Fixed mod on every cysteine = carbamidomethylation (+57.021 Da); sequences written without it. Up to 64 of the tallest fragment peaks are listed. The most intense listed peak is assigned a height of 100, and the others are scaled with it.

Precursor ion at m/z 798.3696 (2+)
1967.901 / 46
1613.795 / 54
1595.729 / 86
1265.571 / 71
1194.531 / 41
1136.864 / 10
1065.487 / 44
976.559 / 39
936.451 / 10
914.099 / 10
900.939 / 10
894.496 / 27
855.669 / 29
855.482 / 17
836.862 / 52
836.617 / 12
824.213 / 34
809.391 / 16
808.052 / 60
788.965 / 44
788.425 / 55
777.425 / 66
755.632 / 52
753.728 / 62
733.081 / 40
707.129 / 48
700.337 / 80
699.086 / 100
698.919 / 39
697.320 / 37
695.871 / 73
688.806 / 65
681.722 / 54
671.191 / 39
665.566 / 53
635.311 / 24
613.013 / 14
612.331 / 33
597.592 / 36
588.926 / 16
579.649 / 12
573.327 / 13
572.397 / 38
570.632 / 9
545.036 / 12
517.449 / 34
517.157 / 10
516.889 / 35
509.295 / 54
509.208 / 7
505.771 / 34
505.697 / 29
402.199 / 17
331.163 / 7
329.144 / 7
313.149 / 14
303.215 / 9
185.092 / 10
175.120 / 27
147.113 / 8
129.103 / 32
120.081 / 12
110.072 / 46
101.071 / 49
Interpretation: TTQAEEENNEFKR (almost certain)
Calculated monoisotopic mass: 1594.7223 Da
Share of listed intensity explained: 23%
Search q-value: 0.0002
Protein: Uncharacterized protein (Tb11.1380, Q4FKA8)
Residues: 105-117
Species: Trypanosoma brucei
Residues the ladder does not order: E7-F11
Peak identities:
* 1595.729 = parent
* 1265.571 = y10
* 688.806 = y11-17^2
* 101.071 = immonium Q
* 1065.487 = y8
* 1194.531 = y9
* 697.320 = y11^2
* 175.120 = y1
* 402.199 = b4
* 313.149 = b3-18
* 120.081 = immonium F
* 185.092 = b2-18
* 936.451 = y7
* 303.215 = y2
* 331.163 = b3

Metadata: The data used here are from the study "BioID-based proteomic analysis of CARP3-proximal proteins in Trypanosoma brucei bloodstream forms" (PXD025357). The specimen is from Trypanosoma brucei. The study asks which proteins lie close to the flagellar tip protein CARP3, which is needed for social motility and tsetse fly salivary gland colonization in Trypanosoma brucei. The sample: material: cells; time: bloodstream form. Digest: trypsin. The peptides were measured on Q Exactive. The software merged each recognised isotope cluster into one peak at charge 1.